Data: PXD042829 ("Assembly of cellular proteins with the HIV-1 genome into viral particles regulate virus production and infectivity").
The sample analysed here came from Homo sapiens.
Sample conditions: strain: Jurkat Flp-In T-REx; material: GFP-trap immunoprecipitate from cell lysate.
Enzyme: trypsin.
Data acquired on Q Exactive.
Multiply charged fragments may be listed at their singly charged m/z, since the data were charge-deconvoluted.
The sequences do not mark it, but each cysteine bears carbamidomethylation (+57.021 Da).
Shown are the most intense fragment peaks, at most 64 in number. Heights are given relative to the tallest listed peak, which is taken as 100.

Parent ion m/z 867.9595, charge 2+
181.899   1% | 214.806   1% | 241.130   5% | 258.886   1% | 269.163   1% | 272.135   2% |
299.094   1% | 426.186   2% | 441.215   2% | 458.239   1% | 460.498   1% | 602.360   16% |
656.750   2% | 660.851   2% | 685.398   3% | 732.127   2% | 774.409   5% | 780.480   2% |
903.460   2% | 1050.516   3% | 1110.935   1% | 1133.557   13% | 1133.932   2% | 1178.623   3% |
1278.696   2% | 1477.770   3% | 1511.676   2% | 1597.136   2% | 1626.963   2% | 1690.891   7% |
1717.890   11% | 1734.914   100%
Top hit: TRAEVKFEGDTLVNR
Estimated probability: 99%
Also possible: -
Mods: none
Chemical formula: C74H123N23O25
Calculated mass: 1733.9060 Da
Share of listed intensity explained: 77%
Bond coverage: 7 of 14
Protein: Green fluorescent protein (GFP, P42212)
Location: 108-122
Peak labels: 1734.91 (p), 602.36 (y5), 1133.56 (b10), 241.13 (b2-NH3), 774.41 (y7), 1050.52 (y9), 1477.77 (y13), 1178.62 (y10), 685.40 (b6), 272.14 (y2-NH3), 441.22 (b4-NH3), 903.46 (y8), 458.24 (b4)